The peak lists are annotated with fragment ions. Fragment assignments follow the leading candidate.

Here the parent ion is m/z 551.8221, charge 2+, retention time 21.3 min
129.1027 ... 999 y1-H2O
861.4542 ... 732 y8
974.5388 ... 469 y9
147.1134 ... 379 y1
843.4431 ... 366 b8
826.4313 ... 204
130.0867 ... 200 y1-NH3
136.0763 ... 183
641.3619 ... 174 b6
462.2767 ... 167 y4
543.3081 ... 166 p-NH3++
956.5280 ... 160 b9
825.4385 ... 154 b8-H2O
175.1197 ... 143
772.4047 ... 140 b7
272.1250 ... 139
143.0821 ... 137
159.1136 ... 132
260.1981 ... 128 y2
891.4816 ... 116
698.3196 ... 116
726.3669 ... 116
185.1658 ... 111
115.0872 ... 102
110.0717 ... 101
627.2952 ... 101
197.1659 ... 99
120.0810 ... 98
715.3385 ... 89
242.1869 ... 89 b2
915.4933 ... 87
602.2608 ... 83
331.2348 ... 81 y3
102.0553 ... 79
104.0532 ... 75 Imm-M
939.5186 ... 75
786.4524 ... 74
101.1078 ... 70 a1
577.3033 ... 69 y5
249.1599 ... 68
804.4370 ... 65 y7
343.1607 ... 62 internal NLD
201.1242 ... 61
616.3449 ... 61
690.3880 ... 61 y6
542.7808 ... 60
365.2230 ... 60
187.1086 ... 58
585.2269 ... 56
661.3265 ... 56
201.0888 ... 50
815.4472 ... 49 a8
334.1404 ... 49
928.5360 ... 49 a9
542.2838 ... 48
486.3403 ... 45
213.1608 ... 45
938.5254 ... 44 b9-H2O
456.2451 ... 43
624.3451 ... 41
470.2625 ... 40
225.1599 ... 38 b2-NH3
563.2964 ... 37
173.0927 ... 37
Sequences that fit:
1. KLGNLDMAIK: very high
PTMs: none
Explained intensity: 60%
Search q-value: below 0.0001
Precursor neutral mass: 1101.630 Da
Residues whose order the peaks leave open: none
Further peaks fit a co-eluting peptide: AAEVGVDAIVVSNHGGR [z=3] - b2 143.0821, y1 175.1197, b3 272.1250, y6 627.2952, y7 726.3669, b9 826.4313

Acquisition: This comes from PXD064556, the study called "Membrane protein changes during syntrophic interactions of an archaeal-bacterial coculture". Species in the dataset: Nitratidesulfovibrio vulgaris str. Hildenborough and Methanococcus maripaludis S2. Recorded for this sample: material: whole cells; medium: CCMA medium, anaerobic, 37 °C; time: stationary phase. The proteins underwent trypsin digestion. Fragmentation: HCD; instrument: Orbitrap Exploris 480.